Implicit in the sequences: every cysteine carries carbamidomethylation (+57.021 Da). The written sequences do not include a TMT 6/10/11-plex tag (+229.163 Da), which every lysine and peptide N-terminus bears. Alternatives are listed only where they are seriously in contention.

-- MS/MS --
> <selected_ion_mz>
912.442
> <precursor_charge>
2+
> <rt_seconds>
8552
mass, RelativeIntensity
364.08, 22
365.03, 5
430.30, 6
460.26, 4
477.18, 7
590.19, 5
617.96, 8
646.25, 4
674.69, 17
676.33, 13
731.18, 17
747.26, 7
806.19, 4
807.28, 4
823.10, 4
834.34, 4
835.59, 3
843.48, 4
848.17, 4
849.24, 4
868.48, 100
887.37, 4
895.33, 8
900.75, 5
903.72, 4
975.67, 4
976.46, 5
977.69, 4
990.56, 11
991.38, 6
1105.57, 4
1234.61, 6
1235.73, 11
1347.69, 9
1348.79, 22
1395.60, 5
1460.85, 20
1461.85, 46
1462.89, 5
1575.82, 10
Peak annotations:
364.08	y3 +NCA
477.18	y4 +I
590.19	y5 +L
834.34	y7 +DE
430.30	b2 +TV
646.25	b4 +SE
990.56	b7 +CLA
1105.57	b8 +D
1234.61	b9 +E
1347.69	b10 +L
1460.85	b11 +I
460.26	y4-NH3
887.37	y8-H2O
365.03	y3 13C
991.38	b7 13C
Sequences that fit:
1. TVSECLADELINCA	high, 99%
PTMs: only the fixed ones
Formula: C72[13C]4H127N18[15N]O28S2
Calculated mass: 1822.8644 Da
Explained intensity: 27%
Protein: 40S ribosomal protein S5-2 (PAPYR_2054, A0ABQ8UT22)
Location: 157-170
Measured neutral mass: 1822.869 Da
Cleavage: one end was not made by the enzyme
Residues whose order the peaks leave open: T1-V2, S3-E4, C5-A7, N12-A14

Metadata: This one is from Paratrimastix pyriformis. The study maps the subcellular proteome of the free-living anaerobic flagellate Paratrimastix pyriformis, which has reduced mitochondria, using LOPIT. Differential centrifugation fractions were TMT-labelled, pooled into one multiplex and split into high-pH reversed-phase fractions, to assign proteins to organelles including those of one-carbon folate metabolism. Sample conditions: material: cells; tmt channels: differential centrifugation subcellular fractions (LOPIT). Protease for the digest: trypsin. Spectra were acquired by CID fragmentation; the instrument was Orbitrap Fusion. Fragment m/z values are accurate only to about 0.5.